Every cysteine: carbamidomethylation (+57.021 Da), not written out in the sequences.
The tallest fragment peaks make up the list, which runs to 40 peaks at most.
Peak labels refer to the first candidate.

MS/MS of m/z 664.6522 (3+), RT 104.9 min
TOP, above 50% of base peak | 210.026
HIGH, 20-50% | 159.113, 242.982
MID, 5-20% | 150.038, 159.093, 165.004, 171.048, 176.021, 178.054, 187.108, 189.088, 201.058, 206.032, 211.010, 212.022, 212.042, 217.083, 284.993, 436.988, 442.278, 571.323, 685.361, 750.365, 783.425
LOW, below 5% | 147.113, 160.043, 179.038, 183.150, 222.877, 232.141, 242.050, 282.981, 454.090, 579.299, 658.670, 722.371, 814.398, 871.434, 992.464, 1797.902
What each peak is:
| m/z | ion |
|---|---|
| 232.141 | y2 |
| 442.278 | y4 |
| 571.323 | y5 |
| 685.361 | y6 |
| 871.434 | y7 |
| 159.093 | imm(W) |
Best hit: ADGKFAVSEDTWNEPLGR [0.90]
PTMs: none
Formula: C87H130N24O30
Error: -1.9 ppm
Share of listed intensity explained: 14%
Bond coverage: 5 of 17
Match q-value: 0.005
Neutral mass: 1990.935 Da
Order not shown by the fragments: A1-T11, P15-L16, G17-R18

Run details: Sampled organism(s): Arabidopsis thaliana. Proteolysis: trypsin. Acquired on Q Exactive.